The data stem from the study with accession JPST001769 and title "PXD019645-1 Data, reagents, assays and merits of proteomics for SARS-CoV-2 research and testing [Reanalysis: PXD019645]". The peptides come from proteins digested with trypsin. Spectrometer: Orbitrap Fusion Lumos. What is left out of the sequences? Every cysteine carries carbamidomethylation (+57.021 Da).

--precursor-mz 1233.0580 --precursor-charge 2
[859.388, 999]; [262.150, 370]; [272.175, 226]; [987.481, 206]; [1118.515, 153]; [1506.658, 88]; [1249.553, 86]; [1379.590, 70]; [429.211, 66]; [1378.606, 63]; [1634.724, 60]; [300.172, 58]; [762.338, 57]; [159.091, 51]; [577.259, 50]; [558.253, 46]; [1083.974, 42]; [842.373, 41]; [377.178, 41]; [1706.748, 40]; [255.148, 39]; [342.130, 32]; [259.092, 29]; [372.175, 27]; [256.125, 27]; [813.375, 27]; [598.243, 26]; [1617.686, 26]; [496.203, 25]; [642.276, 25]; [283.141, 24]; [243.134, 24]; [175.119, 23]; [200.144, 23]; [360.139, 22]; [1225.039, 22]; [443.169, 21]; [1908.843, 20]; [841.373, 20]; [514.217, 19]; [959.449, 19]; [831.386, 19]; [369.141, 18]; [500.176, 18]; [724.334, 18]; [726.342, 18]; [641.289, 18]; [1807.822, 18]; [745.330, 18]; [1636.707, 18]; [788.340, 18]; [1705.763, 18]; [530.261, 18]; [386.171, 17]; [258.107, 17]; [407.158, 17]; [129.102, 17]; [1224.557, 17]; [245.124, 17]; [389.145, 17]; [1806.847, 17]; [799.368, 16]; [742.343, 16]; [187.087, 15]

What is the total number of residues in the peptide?
21 residues in total.

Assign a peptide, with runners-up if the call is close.
* WIEETTAQQEMMKPGQAEDSR | 99%

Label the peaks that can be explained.
859.39 y8, 262.15 y2, 272.18 a2, 987.48 y9, 1118.52 y10, 1506.66 y13, 1249.55 y11, 429.21 b3, 1378.61 y12, 1634.72 y14, 300.17 b2, 762.34 y7, 159.09 immonium W, 577.26 y5, 558.25 b4, 842.37 y8-17, 377.18 y3, 342.13 internal EET-18, 259.09 internal EE, 372.18 internal IEE, 813.38 b7-18, 598.24 internal PGQAED, 1617.69 y14-17, 283.14 internal PGQ, 243.13 internal IE, 175.12 y1, 360.14 internal EET, 841.37 y8-18, 959.45 b8, 831.39 b7, 641.29 b5-18, 745.33 y13-17^2, 1705.76 y15, 530.26 a4, 258.11 internal QE, 1224.56 precursor-17^2, 245.12 y2-17, 742.34 b6-18

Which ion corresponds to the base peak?
The peak at m/z 859.388 is y8: the last 8 residues (PGQAEDSR), charge 1+.

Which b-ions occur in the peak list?
b2, b3, b4, b7 and b8.

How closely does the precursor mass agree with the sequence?
m/z (calc) = 1233.0572; error = +0.6 ppm.